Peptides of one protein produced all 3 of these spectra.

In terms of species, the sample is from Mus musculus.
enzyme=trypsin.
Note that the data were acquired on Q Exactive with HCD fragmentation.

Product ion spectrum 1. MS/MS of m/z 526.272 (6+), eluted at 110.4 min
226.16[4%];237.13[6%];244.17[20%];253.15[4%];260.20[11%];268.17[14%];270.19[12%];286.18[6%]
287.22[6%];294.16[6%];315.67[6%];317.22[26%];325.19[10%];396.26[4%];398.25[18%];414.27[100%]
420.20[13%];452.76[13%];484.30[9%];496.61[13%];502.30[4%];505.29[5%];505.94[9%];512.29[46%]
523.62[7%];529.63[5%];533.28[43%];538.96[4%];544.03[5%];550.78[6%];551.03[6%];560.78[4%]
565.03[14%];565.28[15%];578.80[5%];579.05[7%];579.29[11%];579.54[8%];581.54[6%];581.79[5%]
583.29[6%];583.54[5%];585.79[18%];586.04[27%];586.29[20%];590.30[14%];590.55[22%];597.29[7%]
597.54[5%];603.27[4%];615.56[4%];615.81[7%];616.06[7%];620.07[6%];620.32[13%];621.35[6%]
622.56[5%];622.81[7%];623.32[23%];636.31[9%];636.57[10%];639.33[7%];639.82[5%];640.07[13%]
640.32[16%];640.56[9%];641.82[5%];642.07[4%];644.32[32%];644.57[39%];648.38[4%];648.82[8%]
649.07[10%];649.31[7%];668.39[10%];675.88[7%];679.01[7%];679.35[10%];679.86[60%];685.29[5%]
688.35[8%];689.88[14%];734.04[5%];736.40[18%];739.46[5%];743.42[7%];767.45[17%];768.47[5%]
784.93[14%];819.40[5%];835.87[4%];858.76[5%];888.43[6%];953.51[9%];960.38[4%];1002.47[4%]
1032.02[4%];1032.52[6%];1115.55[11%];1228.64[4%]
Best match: RLQNVGVHVTHHHVEDGFHGTFSFPGLK (confidence 99%)
Fragment ions:
260.20 y2
317.22 y3
414.27 y4
648.38 y6
953.51 y9
819.40 y15^2+
270.19 b2
398.25 b3
512.29 b4
668.39 b6
767.45 b7
452.76 b8^2+
502.30 b9^2+
621.35 b11^2+
689.88 b12^2+
505.94 b13^3+
538.96 b14^3+
620.32 b16^3+
639.33 b17^3+
1032.02 b18^2+
688.35 b18^3+
734.04 b19^3+
396.26 y4-H2O
484.30 a4
739.46 a7
268.17 internal-PGL
294.16 internal-GVH
1032.52 b18^2+ isotope

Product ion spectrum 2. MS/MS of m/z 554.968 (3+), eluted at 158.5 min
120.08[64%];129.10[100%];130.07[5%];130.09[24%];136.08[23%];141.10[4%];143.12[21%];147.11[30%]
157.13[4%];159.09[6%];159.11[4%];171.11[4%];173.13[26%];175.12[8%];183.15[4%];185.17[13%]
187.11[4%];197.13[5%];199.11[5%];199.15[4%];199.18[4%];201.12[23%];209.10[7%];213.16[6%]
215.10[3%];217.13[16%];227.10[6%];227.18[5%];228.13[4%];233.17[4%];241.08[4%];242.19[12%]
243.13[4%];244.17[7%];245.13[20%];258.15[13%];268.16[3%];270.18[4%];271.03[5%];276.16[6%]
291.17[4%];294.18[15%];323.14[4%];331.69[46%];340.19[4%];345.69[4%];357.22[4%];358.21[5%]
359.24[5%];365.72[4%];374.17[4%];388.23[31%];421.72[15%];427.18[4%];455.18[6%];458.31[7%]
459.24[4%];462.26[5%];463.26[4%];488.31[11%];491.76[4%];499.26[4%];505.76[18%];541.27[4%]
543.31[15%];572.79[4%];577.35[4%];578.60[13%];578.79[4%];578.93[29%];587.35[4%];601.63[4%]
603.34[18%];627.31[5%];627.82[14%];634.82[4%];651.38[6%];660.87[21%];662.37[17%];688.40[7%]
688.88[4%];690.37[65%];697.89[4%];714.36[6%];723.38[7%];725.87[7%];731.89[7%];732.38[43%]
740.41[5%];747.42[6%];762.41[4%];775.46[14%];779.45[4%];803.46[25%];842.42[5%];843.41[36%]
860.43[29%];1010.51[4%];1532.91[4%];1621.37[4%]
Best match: SLRWFLQEDVLEK (confidence 99%)
Fragment ions:
147.11 y1
276.16 y2
488.31 y4
603.34 y5
732.38 y6
860.43 y7
731.89 y11^2+
201.12 b2
357.22 b3
543.31 b4
690.37 b5
345.69 b5^2+
803.46 b6
129.10 y1-H2O
130.09 y1-NH3
258.15 y2-H2O
714.36 y6-H2O
842.42 y7-H2O
843.41 y7-NH3
421.72 y7-H2O^2+
723.38 y11-NH3^2+
173.13 a2
775.46 a6
185.17 internal-VL-CO
187.11 internal-DV-CO
213.16 internal-VL
215.10 internal-DV
243.13 internal-LE
120.08 immonium F
159.09 immonium W

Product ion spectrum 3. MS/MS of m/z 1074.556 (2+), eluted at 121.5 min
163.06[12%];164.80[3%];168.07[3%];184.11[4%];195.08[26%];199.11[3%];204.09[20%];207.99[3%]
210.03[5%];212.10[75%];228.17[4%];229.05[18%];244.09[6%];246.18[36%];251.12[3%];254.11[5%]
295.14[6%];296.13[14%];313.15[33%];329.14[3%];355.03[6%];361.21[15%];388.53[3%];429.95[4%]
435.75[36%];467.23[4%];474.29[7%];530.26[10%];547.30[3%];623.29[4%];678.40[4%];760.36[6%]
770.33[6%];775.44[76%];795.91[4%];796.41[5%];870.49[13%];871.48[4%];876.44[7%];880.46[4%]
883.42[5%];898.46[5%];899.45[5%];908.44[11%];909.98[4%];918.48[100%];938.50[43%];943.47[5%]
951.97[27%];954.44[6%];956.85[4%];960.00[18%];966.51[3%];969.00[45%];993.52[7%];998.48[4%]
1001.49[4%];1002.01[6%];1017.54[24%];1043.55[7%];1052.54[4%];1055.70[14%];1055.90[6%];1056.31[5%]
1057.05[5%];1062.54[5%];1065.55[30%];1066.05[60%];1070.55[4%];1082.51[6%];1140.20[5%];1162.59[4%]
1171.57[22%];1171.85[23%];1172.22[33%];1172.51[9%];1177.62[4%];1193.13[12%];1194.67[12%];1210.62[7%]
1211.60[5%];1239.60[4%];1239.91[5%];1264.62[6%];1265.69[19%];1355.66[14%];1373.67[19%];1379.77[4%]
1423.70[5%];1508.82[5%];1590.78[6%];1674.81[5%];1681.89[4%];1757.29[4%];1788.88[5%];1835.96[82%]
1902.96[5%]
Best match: NPTPGSSELAQKYPGFIDVK (confidence 99%)
Fragment ions:
246.18 y2
361.21 y3
474.29 y4
775.44 y7
938.50 y8
1194.67 y10
1265.69 y11
1681.89 y15
1835.96 y17
918.48 y17^2+
969.00 y18^2+
1017.54 y19^2+
212.10 b2
313.15 b3
467.23 b5
770.33 b8
883.42 b9
1082.51 b11
1210.62 b12
1373.67 b13
1674.81 b16
951.97 b18^2+
228.17 y2-H2O
1177.62 y10-NH3
909.98 y17-NH3^2+
960.00 y18-H2O^2+
195.08 b2-NH3
295.14 b3-H2O
296.13 b3-NH3
1355.66 b13-H2O
184.11 a2
1065.55 p-H2O^2+
1066.05 p-NH3^2+
199.11 internal-PT
530.26 internal-PGFID

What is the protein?
Arylacetamide deacetylase (Aadac, Q99PG0).

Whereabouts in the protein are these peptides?
SLRWFLQEDVLEK (162-174), NPTPGSSELAQKYPGFIDVK (298-317), RLQNVGVHVTHHHVEDGFHGTFSFPGLK (354-381).

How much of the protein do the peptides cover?
The peptides cover 61 of the 398 residues, i.e. 15%.